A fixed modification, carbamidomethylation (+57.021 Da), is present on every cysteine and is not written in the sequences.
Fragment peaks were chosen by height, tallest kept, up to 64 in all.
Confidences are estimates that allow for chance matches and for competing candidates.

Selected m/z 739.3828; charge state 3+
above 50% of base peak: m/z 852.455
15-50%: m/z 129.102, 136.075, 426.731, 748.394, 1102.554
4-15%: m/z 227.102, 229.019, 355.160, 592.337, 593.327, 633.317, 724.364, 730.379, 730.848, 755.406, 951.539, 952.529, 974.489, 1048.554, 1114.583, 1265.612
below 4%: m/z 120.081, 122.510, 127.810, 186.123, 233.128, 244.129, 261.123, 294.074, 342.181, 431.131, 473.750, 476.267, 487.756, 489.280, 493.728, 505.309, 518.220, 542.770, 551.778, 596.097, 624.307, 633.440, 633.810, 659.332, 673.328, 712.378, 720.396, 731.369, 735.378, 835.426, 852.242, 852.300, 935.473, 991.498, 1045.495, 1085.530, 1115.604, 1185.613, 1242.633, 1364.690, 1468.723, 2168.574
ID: KFNVTGTPEQYVPYSTTRK
Match confidence: very high
Lower-ranked matches: -
Mods: none
Molecular formula: C100H154N26O31
Calculated monoisotopic mass: 2215.1273 Da
Error: -0.3 ppm
From protein: NADH dehydrogenase [ubiquinone] 1 alpha subcomplex subunit 12 (NDUFA12, Q9UI09)
Residues: 114-132
Annotation: {"y4": 505.309, "y5": 592.337, "y6": 755.406, "y7": 852.455, "y7^2": 426.731, "y8": 951.539, "y8^2": 476.267, "y9": 1114.583, "y10": 1242.633, "y12": 1468.723, "b4": 489.280, "b7": 748.394, "b9": 974.489, "b9^2": 487.756, "b10": 1102.554, "b10^2": 551.778, "b11": 1265.612, "b11^2": 633.317, "b12": 1364.690, "b13^2": 731.369, "y1-H2O": 129.102, "y7-NH3": 835.426, "b7-H2O": 730.379, "b10-NH3": 1085.530, "b10-H2O^2": 542.770, "b11-H2O^2": 624.307, "a7": 720.396, "int PE": 227.102, "int PY-CO": 233.128, "int PY": 261.123, "int PEQ": 355.160, "int PEQY": 518.220, "imm F": 120.081, "imm Y": 136.075}

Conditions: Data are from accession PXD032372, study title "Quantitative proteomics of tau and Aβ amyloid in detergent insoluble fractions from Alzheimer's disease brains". Organism of origin: Homo sapiens. Conditions of this sample: material: frontal cortex; clinical group: Alzheimer's disease. Proteins were cut into peptides with Lys-N. Instrument: Orbitrap Eclipse, HCD.